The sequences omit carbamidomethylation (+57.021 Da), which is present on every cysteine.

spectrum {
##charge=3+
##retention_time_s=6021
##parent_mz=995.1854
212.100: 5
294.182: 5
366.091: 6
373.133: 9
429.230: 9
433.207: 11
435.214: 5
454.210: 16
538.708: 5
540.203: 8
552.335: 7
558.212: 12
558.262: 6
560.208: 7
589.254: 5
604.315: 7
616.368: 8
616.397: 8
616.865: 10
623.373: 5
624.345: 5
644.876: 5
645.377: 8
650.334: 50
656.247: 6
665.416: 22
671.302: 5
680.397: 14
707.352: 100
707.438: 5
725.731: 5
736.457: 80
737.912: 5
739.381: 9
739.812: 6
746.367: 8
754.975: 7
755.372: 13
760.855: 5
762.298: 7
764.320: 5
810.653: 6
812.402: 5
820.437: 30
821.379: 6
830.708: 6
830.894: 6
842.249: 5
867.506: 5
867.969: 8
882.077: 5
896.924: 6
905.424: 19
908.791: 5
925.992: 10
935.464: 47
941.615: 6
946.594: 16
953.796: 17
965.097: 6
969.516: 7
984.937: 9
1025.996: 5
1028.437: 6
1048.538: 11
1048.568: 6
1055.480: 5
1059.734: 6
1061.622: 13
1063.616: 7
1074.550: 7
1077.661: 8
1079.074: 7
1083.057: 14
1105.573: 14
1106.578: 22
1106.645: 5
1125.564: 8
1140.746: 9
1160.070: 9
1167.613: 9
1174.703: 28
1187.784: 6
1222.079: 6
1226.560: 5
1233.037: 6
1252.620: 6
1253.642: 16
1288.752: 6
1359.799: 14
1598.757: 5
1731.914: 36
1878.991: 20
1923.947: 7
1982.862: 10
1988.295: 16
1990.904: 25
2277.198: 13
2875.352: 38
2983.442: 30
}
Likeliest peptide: LPILDIAPLDIGGADQEFGLDIGPVCFK
Conf.: 0.99
Precursor error: -2.3 ppm | Explained intensity: 51% | Bonds covered: 18 of 27 | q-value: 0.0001
Interpreted peaks: y2 +FK = 294.182 | y3 +C = 454.210 | y5 +PV = 650.334 | y6 +G = 707.352 | y7 +I = 820.437 | y8 +D = 935.464 | y9 +L = 1048.538 | y10 +G = 1105.573 | y11 +F = 1252.620 | y13 2+ +QE = 755.372 | y17 2+ = 905.424 | y22 2+ = 1160.070 | b5 = 552.335 | b6 +I = 665.416 | b7 +A = 736.457 | b9 +PL = 946.594 | b10 +D = 1061.622 | b11 +I = 1174.703 | b13 +GG = 1288.752 | b14 +A = 1359.799 | b17 +DQE = 1731.914 | b18 +F = 1878.991 | b22 = 2277.198 | y13-H2O 2+ = 746.367 | y17-NH3 2+ = 896.924 | internal-DQE = 373.133 | internal-FGLD = 433.207 | internal-PILDIA = 623.373

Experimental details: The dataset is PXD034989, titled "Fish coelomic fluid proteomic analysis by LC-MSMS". Protein cleavage by trypsin. Data were collected on timsTOF Pro.